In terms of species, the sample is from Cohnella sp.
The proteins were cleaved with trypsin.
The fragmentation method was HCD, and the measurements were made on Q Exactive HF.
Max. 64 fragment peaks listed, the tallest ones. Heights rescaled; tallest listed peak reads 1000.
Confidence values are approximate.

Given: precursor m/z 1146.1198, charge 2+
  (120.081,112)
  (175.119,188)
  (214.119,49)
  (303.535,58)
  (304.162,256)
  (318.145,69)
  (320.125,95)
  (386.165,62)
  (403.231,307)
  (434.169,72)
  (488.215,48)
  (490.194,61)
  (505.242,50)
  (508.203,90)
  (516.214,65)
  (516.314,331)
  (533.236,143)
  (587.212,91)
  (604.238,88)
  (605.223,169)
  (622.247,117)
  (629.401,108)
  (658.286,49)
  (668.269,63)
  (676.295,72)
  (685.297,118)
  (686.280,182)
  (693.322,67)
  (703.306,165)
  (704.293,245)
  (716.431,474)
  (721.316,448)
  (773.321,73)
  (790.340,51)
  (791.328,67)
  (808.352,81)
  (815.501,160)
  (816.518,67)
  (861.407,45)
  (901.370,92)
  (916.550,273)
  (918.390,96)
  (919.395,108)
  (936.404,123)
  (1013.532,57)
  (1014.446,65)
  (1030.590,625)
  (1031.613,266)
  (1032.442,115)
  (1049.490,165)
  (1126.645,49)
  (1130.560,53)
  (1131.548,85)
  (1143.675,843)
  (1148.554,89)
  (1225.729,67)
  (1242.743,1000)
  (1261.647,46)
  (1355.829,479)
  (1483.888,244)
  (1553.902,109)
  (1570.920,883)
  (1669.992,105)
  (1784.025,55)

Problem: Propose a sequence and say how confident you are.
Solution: STFGDNVSQIVLNTVSLLVER
Match probability: 0.99

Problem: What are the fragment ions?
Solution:
- 175.12: y1+
- 304.16: y2+
- 403.23: y3+
- 516.31: y4+
- 629.40: y5+
- 716.43: y6+
- 815.50: y7+
- 916.55: y8+
- 1030.59: y9+
- 1143.68: y10+
- 1242.74: y11+
- 1355.83: y12+
- 1483.89: y13+
- 1570.92: y14+
- 1669.99: y15+
- 1784.03: y16+
- 508.20: b5+
- 622.25: b6+
- 721.32: b7+
- 808.35: b8+
- 936.40: b9+
- 1049.49: b10+
- 1148.55: b11+
- 1261.65: b12+
- 1126.65: y10-NH3+
- 1553.90: y14-NH3+
- 318.15: b3-H2O+
- 490.19: b5-H2O+
- 604.24: b6-H2O+
- 605.22: b6-NH3+
- 703.31: b7-H2O+
- 704.29: b7-NH3+
- 790.34: b8-H2O+
- 791.33: b8-NH3+
- 918.39: b9-H2O+
- 693.32: a7+
- 214.12: int NV
- 320.13: int FGD
- 386.17: int GDNV
- 434.17: int FGDN
- 120.08: imm F
- 919.40: b9-H2O+ isotope